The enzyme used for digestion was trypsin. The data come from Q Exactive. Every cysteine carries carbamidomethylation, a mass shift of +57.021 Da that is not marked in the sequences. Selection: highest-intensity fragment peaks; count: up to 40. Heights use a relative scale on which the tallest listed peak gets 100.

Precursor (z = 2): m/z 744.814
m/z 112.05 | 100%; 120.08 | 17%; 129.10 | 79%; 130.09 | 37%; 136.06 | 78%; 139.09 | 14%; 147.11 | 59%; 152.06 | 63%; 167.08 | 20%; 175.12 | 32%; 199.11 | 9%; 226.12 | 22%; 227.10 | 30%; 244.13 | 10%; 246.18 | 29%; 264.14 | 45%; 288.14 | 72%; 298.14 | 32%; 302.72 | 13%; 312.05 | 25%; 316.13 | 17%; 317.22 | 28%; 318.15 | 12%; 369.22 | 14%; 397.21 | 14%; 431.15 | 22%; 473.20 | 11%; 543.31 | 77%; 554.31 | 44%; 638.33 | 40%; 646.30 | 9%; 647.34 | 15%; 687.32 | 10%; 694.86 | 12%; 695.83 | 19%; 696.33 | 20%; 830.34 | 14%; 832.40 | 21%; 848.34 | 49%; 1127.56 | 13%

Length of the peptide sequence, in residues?
A total of 13 residues.

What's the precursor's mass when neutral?
1487.613 Da. Working: subtract the proton mass 1.00728 from the m/z, then multiply by 2.

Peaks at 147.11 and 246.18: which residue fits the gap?
The separation is 99.07, consistent with valine (V) at residue mass 99.07.

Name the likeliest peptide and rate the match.
(+42.01)-GS(+79.97)FDKSSDPEAVK (98%)

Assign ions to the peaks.
imm(F) at 120.08, y1-H2O at 129.10, y1-NH3 at 130.09, y1 at 147.11, y2 at 246.18, internal PEA at 298.14, b3-H3PO4 at 316.13, y3 at 317.22, internal PEAV at 397.21, b4-H3PO4 at 431.15, b9-H3PO4++ at 473.20, y5 at 543.31, precursor-H3PO4++ at 695.83, precursor-H3PO4++ isotope at 696.33, y8 at 832.40, b8-H3PO4 at 848.34

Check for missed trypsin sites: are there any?
Yes, 1; the enzyme did not cut after K5.